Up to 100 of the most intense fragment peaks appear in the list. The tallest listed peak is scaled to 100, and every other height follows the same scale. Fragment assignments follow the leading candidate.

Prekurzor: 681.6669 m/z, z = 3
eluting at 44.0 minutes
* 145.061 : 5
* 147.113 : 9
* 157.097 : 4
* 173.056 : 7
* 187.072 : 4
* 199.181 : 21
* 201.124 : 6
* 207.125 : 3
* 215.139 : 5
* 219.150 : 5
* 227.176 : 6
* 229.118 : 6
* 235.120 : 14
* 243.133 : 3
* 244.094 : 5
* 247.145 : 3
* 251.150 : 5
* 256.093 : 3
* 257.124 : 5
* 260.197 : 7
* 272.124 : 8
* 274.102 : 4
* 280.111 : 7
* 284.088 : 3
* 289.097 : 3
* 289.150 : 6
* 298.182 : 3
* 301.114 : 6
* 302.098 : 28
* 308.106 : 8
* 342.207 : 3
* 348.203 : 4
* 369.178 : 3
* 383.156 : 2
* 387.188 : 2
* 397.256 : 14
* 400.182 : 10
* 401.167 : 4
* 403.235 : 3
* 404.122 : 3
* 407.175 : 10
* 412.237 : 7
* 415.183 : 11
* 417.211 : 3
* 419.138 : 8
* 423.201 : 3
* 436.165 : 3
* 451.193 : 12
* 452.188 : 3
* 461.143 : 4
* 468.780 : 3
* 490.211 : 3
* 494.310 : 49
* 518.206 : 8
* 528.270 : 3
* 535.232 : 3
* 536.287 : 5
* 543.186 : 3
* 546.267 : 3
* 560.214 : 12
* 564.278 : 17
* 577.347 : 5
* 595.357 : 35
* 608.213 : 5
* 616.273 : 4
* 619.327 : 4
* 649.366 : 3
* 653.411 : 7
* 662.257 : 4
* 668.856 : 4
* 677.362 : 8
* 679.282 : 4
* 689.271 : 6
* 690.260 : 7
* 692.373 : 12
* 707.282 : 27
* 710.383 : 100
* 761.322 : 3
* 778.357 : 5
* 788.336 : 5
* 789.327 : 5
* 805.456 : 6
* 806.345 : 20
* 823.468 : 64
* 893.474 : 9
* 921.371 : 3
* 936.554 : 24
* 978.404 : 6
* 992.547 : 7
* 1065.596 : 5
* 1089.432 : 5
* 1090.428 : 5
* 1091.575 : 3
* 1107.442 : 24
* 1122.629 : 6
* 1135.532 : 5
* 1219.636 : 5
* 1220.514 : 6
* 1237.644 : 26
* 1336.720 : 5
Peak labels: 147.113 is y1; 260.197 is y2; 397.256 is y3; 494.310 is y4; 595.357 is y5; 298.182 is y5^2+; 710.383 is y6; 823.468 is y7; 412.237 is y7^2+; 936.554 is y8; 468.780 is y8^2+; 1065.596 is y9; 1237.644 is y11; 619.327 is y11^2+; 1336.720 is y12; 668.856 is y12^2+; 157.097 is b2; 272.124 is b3; 400.182 is b4; 560.214 is b5; 707.282 is b6; 806.345 is b7; 921.371 is b8; 978.404 is b9; 1107.442 is b10; 577.347 is y5-18; 692.373 is y6-18; 805.456 is y7-18; 403.235 is y7-18^2+; 1219.636 is y11-18; 383.156 is b4-17; 543.186 is b5-17; 689.271 is b6-18; 690.260 is b6-17; 788.336 is b7-18; 789.327 is b7-17; 1089.432 is b10-18; 679.282 is a6; 778.357 is a7; 145.061 is int(GD-28); 173.056 is int(GD); 187.072 is int(GE); 199.181 is int(LI-28); 201.124 is int(ID-28); 207.125 is int(PH-28); 215.139 is int(EL-28); 219.150 is int(FV-28); 227.176 is int(LI); 229.118 is int(ID); 235.120 is int(PH); 243.133 is int(EL); 244.094 is int(DQ); 247.145 is int(FV); 251.150 is int(HI); 280.111 is int(C[Carbamidomethyl]F-28); 284.088 is int(N[Deamidated]GE-18); 289.097 is int(QC[Carbamidomethyl]); 301.114 is int(GDQ); 302.098 is int(N[Deamidated]GE); 308.106 is int(C[Carbamidomethyl]F); 342.207 is int(LID); 348.203 is int(PHI); 401.167 is int(VN[Deamidated]GE); 404.122 is int(DQC[Carbamidomethyl]); 407.175 is int(C[Carbamidomethyl]FV); 415.183 is int(N[Deamidated]GEL); 436.165 is int(QC[Carbamidomethyl]F); 451.193 is int(DTPH); 461.143 is int(GDQC[Carbamidomethyl]); 535.232 is int(QC[Carbamidomethyl]FV); 1090.428 is b10-18 iso1
Rank 1: VGDQC[Carbamidomethyl]FVN[Deamidated]GELIDTPHIK (very high)
Modified residues: carbamidomethylation on C5 and deamidation on N8 | Precursor error: +0.5 ppm | Intensity explained: 84% | Protein's organism: Photorhabdus laumondii | Order not fixed by the main ion series: V1-G2

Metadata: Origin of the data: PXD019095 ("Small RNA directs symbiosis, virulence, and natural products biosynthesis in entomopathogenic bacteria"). Sample from Photorhabdus laumondii. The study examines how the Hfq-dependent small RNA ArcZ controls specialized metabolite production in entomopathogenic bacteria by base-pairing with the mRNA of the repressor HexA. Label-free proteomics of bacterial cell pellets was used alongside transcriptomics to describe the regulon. Digested with trypsin. Instrument | Q Exactive.